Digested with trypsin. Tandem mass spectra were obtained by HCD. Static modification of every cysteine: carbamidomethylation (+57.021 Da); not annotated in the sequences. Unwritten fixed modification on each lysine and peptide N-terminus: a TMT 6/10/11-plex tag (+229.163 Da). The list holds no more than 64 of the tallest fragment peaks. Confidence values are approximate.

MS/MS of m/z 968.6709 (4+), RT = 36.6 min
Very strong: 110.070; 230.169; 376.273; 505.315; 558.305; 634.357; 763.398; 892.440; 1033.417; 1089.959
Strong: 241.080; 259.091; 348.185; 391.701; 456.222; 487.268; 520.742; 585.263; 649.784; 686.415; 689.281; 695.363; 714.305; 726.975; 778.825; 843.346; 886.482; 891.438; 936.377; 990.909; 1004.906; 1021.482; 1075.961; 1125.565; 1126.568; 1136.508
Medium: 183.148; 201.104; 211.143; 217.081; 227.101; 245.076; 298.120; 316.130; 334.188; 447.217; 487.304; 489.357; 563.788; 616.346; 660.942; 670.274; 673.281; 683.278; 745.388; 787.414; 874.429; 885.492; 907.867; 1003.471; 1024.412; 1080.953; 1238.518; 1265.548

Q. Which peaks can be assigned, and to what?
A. {"376.273": "y1 +K", "505.315": "y2 +E", "634.357": "y3 +E", "763.398": "y4 +E", "892.440": "y5 +E", "1021.482": "y6 +E", "1136.508": "y7 +D", "1265.548": "y8 +E", "487.268": "b2 +QE", "558.305": "b3 +A", "695.363": "b4 +H", "348.185": "b4 2+", "391.701": "b5 2+ +S", "456.222": "b6 2+ +E", "520.742": "b7 2+ +E", "585.263": "b8 2+ +E", "649.784": "b9 2+ +E", "714.305": "b10 2+ +E", "778.825": "b11 2+ +E", "843.346": "b12 2+ +E", "907.867": "b13 2+ +E", "936.377": "b14 2+ +G", "1004.906": "b15 2+ +H", "670.274": "b15 3+", "1033.417": "b16 2+ +G", "689.281": "b16 3+", "1089.959": "b17 2+ +L", "726.975": "b17 3+", "487.304": "y2-H2O", "616.346": "y3-H2O", "745.388": "y4-H2O", "874.429": "y5-H2O", "1003.471": "y6-H2O", "447.217": "b6-H2O 2+", "1024.412": "b16-H2O 2+", "1080.953": "b17-H2O 2+", "1238.518": "b20-H2O 2+", "183.148": "internal-LP-CO", "211.143": "internal-LP", "217.081": "internal-SE", "241.080": "internal-EE-H2O", "245.076": "internal-ED", "259.091": "internal-EE", "298.120": "internal-PMS-H2O", "316.130": "internal-PMS", "673.281": "internal-PMSLED", "110.070": "Imm-H", "230.169": "intact tag"}

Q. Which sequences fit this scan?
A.
1. QEAHSEEEEEEEEGHGLPMSLEDEEEEEK [98%]